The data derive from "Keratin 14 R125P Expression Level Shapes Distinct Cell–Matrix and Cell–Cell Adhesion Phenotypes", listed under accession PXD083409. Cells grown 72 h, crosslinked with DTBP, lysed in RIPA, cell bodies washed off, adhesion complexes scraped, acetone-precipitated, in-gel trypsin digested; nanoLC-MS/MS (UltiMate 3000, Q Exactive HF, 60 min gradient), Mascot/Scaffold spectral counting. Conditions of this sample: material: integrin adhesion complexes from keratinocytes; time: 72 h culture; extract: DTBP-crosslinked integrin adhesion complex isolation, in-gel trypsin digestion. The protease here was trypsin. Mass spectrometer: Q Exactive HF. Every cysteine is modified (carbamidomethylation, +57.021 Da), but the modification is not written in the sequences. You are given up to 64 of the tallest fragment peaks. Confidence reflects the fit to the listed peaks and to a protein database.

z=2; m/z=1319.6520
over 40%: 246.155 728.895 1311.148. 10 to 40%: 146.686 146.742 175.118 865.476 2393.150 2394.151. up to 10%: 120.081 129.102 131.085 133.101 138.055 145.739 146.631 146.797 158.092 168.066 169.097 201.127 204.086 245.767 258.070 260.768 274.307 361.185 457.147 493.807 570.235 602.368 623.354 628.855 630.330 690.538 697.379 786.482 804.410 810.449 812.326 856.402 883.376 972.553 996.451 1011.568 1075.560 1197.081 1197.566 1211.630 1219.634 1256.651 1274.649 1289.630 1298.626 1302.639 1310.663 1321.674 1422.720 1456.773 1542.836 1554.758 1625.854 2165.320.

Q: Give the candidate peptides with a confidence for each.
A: [Gln->pyro-Glu]-QCANLQNAIADAEQRGELALKDAR (firm)

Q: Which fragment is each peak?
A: y_2+ 246.155; y_13++ 728.895; parent-NH3++ 1311.148; b_22+ M+1 2394.151; y_1+ 175.118; b_22+ 2393.150; parent-H2O++ 1310.663; b_8+ 883.376; b_5+ 570.235; y_13+ 1456.773; y_9+ 972.553; y_7+ 786.482; y_3+ 361.185; b_4+ 457.147; y_15-NH3+ 1625.854; y_14-NH3+ 1554.758; b_9+ 996.451; b_22++ 1197.081; b_7+ 812.326; y_1-NH3+ 158.092; y_5+ 602.368

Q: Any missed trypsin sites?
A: The number of missed sites is 2: after R15 and K21.